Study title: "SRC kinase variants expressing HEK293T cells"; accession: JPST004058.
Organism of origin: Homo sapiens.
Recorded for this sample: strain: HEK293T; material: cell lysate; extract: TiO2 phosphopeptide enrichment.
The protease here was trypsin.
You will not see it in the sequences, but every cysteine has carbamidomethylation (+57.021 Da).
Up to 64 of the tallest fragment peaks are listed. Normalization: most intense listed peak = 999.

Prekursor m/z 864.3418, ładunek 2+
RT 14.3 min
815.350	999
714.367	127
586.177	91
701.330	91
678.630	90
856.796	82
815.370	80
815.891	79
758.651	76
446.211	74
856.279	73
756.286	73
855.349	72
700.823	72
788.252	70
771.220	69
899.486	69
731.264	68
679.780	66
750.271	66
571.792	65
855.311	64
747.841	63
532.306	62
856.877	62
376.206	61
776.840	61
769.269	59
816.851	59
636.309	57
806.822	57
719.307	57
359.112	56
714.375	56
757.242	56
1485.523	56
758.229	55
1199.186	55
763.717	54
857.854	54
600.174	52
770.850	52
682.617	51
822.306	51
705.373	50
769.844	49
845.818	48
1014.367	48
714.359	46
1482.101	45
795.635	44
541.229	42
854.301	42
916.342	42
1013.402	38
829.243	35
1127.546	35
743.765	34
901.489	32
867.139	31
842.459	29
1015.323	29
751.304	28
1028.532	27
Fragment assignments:
parent-H3PO4++ 815.350
y12++ isotope 701.330
parent-H2O++ 855.349
y12++ 700.823
b7-H3PO4 788.252
y8 899.486
y10++ 571.792
y11++ 636.309
y6 714.359
b8-H3PO4 916.342
b9-H3PO4 1013.402
y7 842.459
y9 1028.532
Candidate sequences:
- S[+79.9663]CEENEGKPQNMPK	near certain
Modified residues: phosphorylation on S1 | Chemical formula: C65H107N20O29PS2 | Calculated mass: 1726.6692 Da | Mass error: -0.1 ppm | Bond coverage: 7 of 13 | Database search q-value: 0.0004 | Neutral mass: 1726.669 Da | Residues whose order the peaks leave open: S1-C2, P9-K14